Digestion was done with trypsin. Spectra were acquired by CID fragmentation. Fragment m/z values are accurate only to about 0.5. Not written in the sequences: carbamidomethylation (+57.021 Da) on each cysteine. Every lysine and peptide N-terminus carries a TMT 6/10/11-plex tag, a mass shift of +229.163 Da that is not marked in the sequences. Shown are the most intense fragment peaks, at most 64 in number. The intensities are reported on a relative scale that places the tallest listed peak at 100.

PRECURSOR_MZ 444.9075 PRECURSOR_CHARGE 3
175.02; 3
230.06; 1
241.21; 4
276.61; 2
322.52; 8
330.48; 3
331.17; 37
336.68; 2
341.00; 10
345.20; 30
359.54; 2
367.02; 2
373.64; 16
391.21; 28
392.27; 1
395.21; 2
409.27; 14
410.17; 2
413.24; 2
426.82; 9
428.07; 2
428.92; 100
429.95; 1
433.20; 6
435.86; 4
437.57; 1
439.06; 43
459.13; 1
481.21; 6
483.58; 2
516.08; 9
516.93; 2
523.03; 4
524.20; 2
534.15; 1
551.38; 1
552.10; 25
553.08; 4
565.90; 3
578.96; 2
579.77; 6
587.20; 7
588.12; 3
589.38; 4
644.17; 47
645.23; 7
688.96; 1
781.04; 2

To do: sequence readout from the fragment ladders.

The neutral mass of the precursor (m/z 444.9075, 3+) is 1331.701 Da.

Here is the y series, read from the C-terminus and starting from water plus a proton (19.018):
y1 175.02: +156.00 = R
y3 345.20: +170.18 = a gap that may be A + V, or G + L/I (this step gives no order)
y5 516.08: +170.88 = a gap that may be G + N (this step gives no order)
y6 587.20: +71.12 = A
y7 644.17: +56.97 = G
From the last y ion to the whole peptide (MH+): 688.54 = a gap (residues unknown)

b series, N-terminal end first, starting from the mass of a proton (1.007):
b1 367.02: +366.01 = H with the terminal +229.16
b2 481.21: +114.19 = N
b3 552.10: +70.89 = A

From b 552.10, y 644.17 and the neutral mass: 137.45 = H

Reading, N- to C-terminus: HNAHGA[gap 170.88][gap 170.18]R (unresolved stretches are given as masses).

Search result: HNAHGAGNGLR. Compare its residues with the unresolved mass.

GN weighs 171.064, for the gap of 170.88.
GL weighs 170.106, for the gap of 170.18.
The peptide's calculated mass is 1331.701 Da.

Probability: 0.99
Ions assigned: 644.17 is y7 | 439.06 is parent-H2O+++ | 345.20 is y3 | 391.21 is y8++ | 552.10 is b3 | 373.64 is b5++ | 409.27 is b6++ | 516.08 is y5 | 426.82 is y9++ | 322.52 is y7++ | 645.23 is y7 iso1 | 587.20 is y6 | 579.77 is b10++ | 481.21 is b2 | 553.08 is b3 iso1 | 241.21 is b2++ | 523.03 is b9++ | 588.12 is y6 iso1 | 175.02 is y1 | 367.02 is b1 | 516.93 is y5 iso1